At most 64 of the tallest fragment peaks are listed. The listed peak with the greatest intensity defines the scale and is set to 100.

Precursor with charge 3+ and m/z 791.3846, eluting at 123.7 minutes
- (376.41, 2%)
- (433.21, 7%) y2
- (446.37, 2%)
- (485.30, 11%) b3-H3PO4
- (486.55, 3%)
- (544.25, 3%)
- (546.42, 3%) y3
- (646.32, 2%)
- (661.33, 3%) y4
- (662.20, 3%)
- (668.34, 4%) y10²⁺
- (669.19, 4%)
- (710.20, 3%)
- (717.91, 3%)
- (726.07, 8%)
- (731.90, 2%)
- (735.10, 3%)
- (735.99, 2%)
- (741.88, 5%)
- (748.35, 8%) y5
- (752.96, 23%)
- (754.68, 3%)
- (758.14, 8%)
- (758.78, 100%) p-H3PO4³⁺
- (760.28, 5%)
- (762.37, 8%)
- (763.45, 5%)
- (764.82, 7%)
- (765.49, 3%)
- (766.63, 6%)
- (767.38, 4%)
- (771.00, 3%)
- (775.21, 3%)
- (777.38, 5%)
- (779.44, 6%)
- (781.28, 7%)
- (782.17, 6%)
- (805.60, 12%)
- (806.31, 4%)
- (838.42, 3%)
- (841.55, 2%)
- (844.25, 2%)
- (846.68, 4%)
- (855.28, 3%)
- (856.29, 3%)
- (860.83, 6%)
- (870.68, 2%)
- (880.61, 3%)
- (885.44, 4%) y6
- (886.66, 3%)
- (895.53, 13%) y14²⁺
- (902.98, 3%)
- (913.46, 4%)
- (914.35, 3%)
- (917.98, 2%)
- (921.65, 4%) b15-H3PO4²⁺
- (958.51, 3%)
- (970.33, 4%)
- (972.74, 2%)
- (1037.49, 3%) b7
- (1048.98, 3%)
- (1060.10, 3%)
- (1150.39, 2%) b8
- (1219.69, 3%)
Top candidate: [TMT6plex]-GES[Phospho]PELDLSYSHSDLGK[TMT6plex] - very high, 99%
PTMs: a TMT 6/10/11-plex tag on the N-terminus, phosphorylation on S3 and a TMT 6/10/11-plex tag on K17; Formula: C94[13C]8H161N22[15N]2O38P; Monoisotopic mass: 2371.1350 Da; Precursor mass error: -1.3 ppm; Share of listed intensity explained: 42%; Bonds covered: 8 of 16; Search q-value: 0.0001; Source protein: Myelin-associated glycoprotein (Mag, P20917); Organism: Mus musculus

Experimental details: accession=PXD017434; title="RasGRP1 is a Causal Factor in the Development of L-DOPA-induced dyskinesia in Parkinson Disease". Derived from Mus musculus. The study asks how striatal RasGRP1 contributes to L-DOPA-induced dyskinesia in a 6-hydroxydopamine lesioned mouse model of Parkinson disease. Striatum from wild type and RasGRP1 knockout mice treated with L-DOPA was analysed by TMT-labelled phosphoproteomics, with both genotypes multiplexed in each plex. Proteolysis was carried out with trypsin. Fragmentation: CID; instrument: Orbitrap Fusion. Low-resolution MS/MS; allow 0.5 m/z on fragment masses.